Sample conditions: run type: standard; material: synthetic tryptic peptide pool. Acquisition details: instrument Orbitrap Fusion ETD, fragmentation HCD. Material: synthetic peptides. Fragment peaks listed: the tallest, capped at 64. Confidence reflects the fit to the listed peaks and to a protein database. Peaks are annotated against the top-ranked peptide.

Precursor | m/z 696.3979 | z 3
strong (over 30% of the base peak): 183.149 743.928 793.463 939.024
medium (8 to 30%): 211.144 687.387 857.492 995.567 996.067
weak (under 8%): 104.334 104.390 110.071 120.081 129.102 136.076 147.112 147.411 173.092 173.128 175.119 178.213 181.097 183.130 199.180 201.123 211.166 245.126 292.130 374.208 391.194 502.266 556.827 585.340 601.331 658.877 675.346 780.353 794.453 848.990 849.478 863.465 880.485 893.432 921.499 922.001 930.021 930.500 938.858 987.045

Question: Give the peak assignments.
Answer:
y1 +R	175.119
y10²⁺	556.827
y11²⁺ +G	585.340
y12²⁺ +F	658.877
y13²⁺ +G	687.387
y14²⁺ +L	743.928
y15²⁺ +V	793.463
y16²⁺ +Q	857.492
y17²⁺ +Y	939.024
y18²⁺ +I	995.567
b2 +PI	211.144
b3 +Y	374.208
b4 +Q	502.266
b5 +V	601.331
y2-NH3	245.126
y17-H2O²⁺	930.021
y18-NH3²⁺	987.045
a2	183.149
internal-LS-CO	173.128
internal-LS	201.123
internal-YQ	292.130
internal-YQV	391.194
imm(F)	120.081
imm(Y)	136.076
y18²⁺+i	996.067

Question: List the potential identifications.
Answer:
1. PIYQVLGFGPRSQGVILSR: secure, 99%